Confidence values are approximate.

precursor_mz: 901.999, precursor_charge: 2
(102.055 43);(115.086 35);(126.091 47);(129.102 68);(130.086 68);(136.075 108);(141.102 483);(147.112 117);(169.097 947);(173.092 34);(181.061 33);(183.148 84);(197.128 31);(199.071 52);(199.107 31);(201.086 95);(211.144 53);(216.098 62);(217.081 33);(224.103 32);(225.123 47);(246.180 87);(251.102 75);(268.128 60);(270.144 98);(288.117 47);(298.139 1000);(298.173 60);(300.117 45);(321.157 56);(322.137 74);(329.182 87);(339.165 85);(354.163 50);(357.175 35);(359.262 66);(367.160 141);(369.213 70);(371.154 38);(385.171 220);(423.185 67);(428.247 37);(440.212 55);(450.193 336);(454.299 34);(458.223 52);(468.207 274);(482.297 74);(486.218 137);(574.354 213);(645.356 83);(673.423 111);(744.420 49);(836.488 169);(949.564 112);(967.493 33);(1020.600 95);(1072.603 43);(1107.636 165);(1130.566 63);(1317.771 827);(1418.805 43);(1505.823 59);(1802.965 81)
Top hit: PAESTPLSALYVSQLVK, 99%
Elemental formula: C82H135N19O26
Calculated monoisotopic mass: 1801.9826 Da
Explained intensity: 82%
Cleavages seen: 13 of 16
Protein match: Aldehyde dehydrogenase 5, mitochondrial (DASC09_036440, A0AAV5QNR9)
Measured neutral mass: 1801.983 Da
Order taken from the database: P1-A2, P6-L7, S13-Q14
Peak identities:
298.139 b3
169.097 b2
1317.771 y12
141.102 a2
468.207 b5-H2O
385.171 b4
574.354 y5
836.488 y7
1107.636 y10
367.160 b4-H2O
486.218 b5
147.112 y1
949.564 y8
673.423 y6
136.075 imm Y
270.144 a3
201.086 AE internal
1020.600 y9
246.180 y2
329.182 SQL internal
183.148 PL-CO internal
645.356 PLSALY internal
482.297 PLSAL internal
369.213 PLSA internal
129.102 y1-H2O
130.086 y1-NH3
359.262 y3
1130.566 b11
216.098 SQ internal
298.173 PLS internal
211.144 PL internal
199.071 ES-H2O internal
458.223 a5
744.420 y14-H2O++
288.117 AES internal
102.055 imm E
428.247 VSQL internal
357.175 a4
173.092 AE-CO internal
217.081 ES internal
199.107 TP internal

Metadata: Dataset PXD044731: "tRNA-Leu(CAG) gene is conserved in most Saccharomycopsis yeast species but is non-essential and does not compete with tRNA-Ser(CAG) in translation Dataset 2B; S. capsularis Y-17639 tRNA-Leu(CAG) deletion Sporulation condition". organism=Saccharomycopsis capsularis. The sample: strain: NRRL Y-17639; genotype: tRNA-Leu(CAG) deletion; material: cells; treatment: sporulation condition; medium: YM agar; time: 24 days at 25 °C. Proteolytic enzyme: trypsin. Tandem mass spectra were obtained on Q Exactive. Peaks come from MaxQuant's processed lists, in which most multiply charged fragments are given as 1+.